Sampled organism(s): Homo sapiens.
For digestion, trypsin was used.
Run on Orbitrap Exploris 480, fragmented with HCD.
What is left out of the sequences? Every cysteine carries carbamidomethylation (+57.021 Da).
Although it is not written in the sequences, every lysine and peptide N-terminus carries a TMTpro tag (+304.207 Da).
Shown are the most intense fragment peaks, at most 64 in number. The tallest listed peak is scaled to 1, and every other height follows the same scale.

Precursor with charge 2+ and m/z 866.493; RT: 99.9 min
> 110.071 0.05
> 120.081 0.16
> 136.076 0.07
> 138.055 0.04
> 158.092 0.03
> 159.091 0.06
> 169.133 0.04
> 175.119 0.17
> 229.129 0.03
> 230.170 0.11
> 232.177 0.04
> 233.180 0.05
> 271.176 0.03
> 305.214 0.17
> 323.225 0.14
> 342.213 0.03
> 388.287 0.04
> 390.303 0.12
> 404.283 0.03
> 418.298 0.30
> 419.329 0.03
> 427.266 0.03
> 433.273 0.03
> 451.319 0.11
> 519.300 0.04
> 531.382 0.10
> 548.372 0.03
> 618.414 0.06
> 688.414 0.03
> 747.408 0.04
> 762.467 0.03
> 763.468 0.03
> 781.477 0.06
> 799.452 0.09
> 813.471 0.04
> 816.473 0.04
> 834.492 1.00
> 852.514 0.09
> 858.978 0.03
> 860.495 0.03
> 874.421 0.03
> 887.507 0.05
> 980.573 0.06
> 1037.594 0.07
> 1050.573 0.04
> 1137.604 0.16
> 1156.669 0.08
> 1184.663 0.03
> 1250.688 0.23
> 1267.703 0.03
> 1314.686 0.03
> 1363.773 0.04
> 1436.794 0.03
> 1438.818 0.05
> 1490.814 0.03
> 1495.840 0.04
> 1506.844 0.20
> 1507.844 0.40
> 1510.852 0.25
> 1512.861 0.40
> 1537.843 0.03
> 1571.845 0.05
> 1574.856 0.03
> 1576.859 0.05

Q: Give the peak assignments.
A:
  834.492 prec-CH4SO^2
  418.298 b1
  1250.688 y11-CH4SO
  175.119 y1
  305.214 tag ion
  120.081 imm. F
  1137.604 y10-CH4SO
  390.303 a1
  531.382 b2
  852.514 b5
  1156.669 a8
  136.076 imm. Y
  1037.594 b7
  781.477 b4
  618.414 b3
  980.573 b6
  887.507 y8-CH4SO
  1050.573 y9-CH4SO
  816.473 y7-CH4SO
  1314.686 y11
  158.092 y1-NH3
  271.176 y2-NH3
  1184.663 b8
  688.414 y6-CH4SO
  763.468 b4-H2O
  1267.703 b9-CH4SO

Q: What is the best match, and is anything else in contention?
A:
#1 IISYAQGFM(+15.99)LLR, 99%